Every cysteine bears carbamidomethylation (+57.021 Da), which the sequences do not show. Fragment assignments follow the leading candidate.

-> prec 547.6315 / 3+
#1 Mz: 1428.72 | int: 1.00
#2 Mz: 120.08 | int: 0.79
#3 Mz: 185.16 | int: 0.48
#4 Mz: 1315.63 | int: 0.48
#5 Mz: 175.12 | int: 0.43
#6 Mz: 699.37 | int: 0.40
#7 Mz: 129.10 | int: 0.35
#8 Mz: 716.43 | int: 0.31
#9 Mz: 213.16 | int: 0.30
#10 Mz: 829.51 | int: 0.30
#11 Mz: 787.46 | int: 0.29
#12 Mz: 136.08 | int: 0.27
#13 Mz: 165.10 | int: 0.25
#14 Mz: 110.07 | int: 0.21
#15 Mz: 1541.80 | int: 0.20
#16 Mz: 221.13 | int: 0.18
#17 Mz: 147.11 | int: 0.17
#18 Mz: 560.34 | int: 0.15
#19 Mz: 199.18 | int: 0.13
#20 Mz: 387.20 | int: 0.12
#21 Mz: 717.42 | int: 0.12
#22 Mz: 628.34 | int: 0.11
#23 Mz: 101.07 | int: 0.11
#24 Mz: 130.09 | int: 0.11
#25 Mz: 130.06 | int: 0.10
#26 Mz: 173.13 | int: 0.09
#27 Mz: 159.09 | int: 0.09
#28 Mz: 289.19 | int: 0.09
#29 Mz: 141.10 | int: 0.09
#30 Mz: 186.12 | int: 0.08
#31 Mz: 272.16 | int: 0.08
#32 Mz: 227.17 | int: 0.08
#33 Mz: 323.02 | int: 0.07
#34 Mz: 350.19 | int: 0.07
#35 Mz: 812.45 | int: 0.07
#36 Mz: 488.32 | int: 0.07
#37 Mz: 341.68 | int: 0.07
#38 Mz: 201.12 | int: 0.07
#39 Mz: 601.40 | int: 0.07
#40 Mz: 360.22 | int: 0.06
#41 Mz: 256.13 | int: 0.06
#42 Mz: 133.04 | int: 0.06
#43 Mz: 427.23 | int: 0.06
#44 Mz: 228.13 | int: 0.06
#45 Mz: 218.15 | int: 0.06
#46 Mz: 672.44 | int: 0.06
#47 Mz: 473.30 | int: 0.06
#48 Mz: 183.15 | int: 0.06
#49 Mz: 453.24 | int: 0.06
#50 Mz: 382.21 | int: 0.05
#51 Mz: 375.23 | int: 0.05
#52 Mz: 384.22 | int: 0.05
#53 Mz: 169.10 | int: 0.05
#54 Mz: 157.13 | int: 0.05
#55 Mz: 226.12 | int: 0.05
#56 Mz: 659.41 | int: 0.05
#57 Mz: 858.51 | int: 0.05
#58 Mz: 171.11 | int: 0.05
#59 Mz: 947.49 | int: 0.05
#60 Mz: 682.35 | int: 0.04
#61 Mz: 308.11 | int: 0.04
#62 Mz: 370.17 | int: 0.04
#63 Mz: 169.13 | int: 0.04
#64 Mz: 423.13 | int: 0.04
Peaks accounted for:
  101.07 immonium Q
  159.09 immonium W
  175.12 y1
  185.16 a2
  213.16 b2
  370.17 y3-NH3
  387.20 y3
  1315.63 y10
  1428.72 y11
  1541.80 y12
Possible identities: {"VLLIERDWTQPDR": "90%"}
PTMs: none; Formula: C73H117N21O22; Calculated mass: 1639.8682 Da; Explained intensity: 34%; Cleavages seen: 5 of 12; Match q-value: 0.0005; Protein: Squalene monooxygenase (DASC09_031670, A0AAV5QMT2); Position in protein: 36-48; Order not fixed by the main ion series: I4-Q10, P11-D12

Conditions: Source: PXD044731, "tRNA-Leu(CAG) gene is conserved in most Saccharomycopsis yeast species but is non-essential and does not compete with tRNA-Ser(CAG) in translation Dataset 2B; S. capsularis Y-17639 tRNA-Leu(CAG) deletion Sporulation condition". Sample organism: Saccharomycopsis capsularis. Experimental condition: strain: NRRL Y-17639; genotype: tRNA-Leu(CAG) deletion; material: cells; treatment: sporulation condition; medium: YM agar; time: 24 days at 25 °C. Enzyme used for proteolysis: trypsin. Analysis was carried out on Q Exactive. Charge deconvolution was applied to those fragments whose charge was readable.